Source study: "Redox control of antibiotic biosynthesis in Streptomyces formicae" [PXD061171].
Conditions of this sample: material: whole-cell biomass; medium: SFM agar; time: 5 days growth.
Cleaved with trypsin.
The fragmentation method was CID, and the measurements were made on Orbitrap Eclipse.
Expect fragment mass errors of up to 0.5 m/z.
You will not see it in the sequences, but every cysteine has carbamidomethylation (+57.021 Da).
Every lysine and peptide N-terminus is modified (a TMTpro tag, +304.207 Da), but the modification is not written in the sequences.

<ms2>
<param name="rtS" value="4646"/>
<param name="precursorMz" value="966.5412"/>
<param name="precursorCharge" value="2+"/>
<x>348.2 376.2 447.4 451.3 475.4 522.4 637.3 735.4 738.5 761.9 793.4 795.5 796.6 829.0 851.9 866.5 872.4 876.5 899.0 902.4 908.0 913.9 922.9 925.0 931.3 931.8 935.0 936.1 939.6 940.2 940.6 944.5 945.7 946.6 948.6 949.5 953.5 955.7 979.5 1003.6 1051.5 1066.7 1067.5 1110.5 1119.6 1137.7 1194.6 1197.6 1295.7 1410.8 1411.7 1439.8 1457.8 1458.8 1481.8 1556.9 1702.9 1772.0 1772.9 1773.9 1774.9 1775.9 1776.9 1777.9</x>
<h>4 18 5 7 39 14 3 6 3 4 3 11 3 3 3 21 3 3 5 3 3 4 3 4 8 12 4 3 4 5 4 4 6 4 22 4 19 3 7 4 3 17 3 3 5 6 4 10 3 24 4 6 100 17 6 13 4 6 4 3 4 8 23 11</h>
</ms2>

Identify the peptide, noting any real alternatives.
1. AVPYMLSAGTDAK (0.99)

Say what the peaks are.
1457.8: y11
475.4: b2
1410.8: b11
866.5: b5 or y6
953.5: y7
376.2: b1
1458.8: y11 13C
1066.7: y8 or b7
522.4: y2
1556.9: y12
795.5: y5
1197.6: y9
979.5: b6
451.3: y1
1481.8: b12
1137.7: b8
735.4: b4
1439.8: y11-H2O
1119.6: b8-H2O
447.4: a2
1411.7: b11 13C
348.2: a1
1194.6: b9
637.3: y3
1295.7: b10
738.5: y4
796.6: y5 13C

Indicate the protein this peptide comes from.
Acetylornithine deacetylase/Succinyl-diaminopimelate desuccinylase-related deacylase (KY5_1509c, A0A291Q4V6), residues 376 to 388.